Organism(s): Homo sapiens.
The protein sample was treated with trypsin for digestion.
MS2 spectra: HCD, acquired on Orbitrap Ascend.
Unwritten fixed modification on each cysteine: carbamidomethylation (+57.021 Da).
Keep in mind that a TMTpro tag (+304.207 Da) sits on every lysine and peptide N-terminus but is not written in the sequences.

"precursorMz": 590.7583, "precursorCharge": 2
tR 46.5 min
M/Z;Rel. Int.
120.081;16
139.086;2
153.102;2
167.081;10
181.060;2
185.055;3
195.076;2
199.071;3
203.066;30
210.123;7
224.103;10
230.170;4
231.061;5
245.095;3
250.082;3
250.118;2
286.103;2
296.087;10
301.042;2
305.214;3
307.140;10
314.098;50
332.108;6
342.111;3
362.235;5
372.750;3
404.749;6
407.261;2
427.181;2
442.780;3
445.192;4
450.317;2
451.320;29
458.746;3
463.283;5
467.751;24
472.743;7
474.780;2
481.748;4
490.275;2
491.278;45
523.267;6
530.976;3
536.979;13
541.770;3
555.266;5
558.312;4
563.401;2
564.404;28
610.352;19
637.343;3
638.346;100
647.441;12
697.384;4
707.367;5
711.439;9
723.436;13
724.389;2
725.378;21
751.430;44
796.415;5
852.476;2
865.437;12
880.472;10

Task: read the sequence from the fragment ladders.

The neutral mass of the precursor (m/z 590.7583, 2+) is 1179.502 Da.

b-ion ladder, read starting at the N-terminus, from a single proton (1.007):
b1 362.235: +361.228 = G with the terminal +304.21
b2 491.278: +129.043 = E
b3 638.346: +147.068 = F
b4 751.430: +113.084 = L/I
b5 880.472: +129.042 = E
Whole peptide (MH+, less water) minus the last b ion: 282.03 = unidentified residues

Sequence with mass gaps: GEFLE[282.03 Da]. L stands for leucine or isoleucine, which have the same mass.

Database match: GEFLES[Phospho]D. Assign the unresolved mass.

The gap of 282.03 is S[Phospho]D, calculated 282.025.
Total: 1179.502 Da calculated, 1179.502 Da from the precursor.

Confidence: fairly confident
Fragment assignments:
| m/z | ion |
|---|---|
| 120.081 | imm. F |
| 203.066 | y2-98 |
| 301.042 | y2 |
| 305.214 | cleaved tag |
| 332.108 | y3-98 |
| 362.235 | b1 |
| 445.192 | y4-98 |
| 463.283 | a2 |
| 491.278 | b2 |
| 541.770 | precursor-98^2+ |
| 610.352 | a3 |
| 638.346 | b3 |
| 723.436 | a4 |
| 751.430 | b4 |
| 852.476 | a5 |
| 880.472 | b5 |